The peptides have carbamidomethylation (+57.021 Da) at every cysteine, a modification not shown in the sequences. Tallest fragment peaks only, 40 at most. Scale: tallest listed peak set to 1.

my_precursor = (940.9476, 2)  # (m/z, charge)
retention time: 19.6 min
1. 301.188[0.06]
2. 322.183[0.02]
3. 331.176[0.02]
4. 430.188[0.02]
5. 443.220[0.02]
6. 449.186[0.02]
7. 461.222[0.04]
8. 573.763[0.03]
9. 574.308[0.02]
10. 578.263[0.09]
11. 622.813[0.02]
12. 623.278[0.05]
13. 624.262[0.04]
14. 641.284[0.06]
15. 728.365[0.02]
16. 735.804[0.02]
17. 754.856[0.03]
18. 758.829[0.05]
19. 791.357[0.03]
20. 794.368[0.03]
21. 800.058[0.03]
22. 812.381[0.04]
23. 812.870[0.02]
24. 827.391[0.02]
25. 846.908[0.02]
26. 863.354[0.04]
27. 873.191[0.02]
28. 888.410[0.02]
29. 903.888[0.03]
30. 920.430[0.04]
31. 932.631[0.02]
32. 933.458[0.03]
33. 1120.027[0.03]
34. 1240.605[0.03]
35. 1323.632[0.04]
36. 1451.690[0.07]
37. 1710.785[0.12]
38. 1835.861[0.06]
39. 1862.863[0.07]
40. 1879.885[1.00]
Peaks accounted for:
301.19: y(3)
430.19: b(5)
461.22: y(4)
574.31: y(5)
623.28: b(7)-18
624.26: b(7)-17
641.28: b(7)
754.86: y(14)^2
812.38: y(15)^2
1240.61: y(11)
1451.69: y(13)
1710.79: y(16)
Ranked matches:
- GISN(+0.98)GPNPPDTQQLCPGK (strong)
Explained intensity: 23%; Protein: Tensin-3 (Tns3, Q5SSZ5); Protein positions: 646-663; Neutral mass: 1879.881 Da; Order not shown by the fragments: G1-I2, P6-N7, P8-Q13, P16-K18

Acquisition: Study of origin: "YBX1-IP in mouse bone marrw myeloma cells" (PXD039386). Species sampled: Mus musculus. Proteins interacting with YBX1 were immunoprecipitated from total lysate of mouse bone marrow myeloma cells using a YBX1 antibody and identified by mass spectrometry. Experimental condition: material: bone marrow myeloma cells; treatment: immunoprecipitation with anti-YBX1 antibody; extract: YBX1 immunoprecipitate, in-gel trypsin digest. Proteins were subjected to digestion with trypsin. Spectra were acquired by CID fragmentation; the instrument was Q Exactive HF.